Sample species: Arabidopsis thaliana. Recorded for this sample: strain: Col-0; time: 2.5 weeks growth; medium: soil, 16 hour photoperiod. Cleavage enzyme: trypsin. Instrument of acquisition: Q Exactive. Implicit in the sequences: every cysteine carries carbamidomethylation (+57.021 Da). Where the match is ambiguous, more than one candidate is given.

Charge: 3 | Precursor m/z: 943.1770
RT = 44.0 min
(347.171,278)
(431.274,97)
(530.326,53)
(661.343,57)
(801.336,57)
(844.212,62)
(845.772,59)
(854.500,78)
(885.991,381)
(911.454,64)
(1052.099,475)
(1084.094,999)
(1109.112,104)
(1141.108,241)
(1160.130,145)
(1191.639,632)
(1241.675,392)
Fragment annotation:
347.17  b3
530.33  y5
661.34  b6
885.99  y16²⁺
1084.09  y20²⁺
1109.11  y21-CH4SO²⁺
1141.11  y21²⁺
1191.64  y22²⁺
Call: FAQVTNPAIDPLREGLVM[Oxidation]SLEVNIGK
ID confidence: 0.60
Other contenders: something else (0.40)
Observed mass: 2826.509 Da